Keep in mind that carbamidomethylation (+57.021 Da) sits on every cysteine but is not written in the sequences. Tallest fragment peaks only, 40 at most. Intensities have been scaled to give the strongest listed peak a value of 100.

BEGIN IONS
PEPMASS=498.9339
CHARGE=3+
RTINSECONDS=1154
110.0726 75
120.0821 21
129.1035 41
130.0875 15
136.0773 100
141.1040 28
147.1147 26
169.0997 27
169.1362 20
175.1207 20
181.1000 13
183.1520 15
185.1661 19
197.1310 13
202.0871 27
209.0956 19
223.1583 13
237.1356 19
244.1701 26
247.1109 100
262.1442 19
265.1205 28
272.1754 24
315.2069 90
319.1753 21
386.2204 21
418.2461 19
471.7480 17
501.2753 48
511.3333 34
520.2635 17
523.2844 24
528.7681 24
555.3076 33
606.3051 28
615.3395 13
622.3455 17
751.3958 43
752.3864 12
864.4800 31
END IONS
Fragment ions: 175.1207 (y1), 319.1753 (y3), 418.2461 (y4), 555.3076 (y5), 471.7480 (y9^2+), 528.7681 (y10^2+), 751.3958 (y7-17), 209.0956 (b2-18), 110.0726 (Imm-H)
Best match: EPVINSSNVHVGSR - good
Modifications: none; Monoisotopic mass: 1493.7587 Da; Share of listed intensity explained: 23%; Bonds covered: 6 of 13; Protein: Zinc finger protein 638 (ZNF638, Q14966); Position in protein: 354-367; Species: Homo sapiens; Observed mass: 1493.780 Da; Order not shown by the fragments: E1-I4, S6-V9, G12-S13

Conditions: The analysed material came from Homo sapiens. Experimental condition: strain: HK-2; material: cells. The proteins had been digested by trypsin. Recorded with HCD fragmentation (instrument: Q Exactive).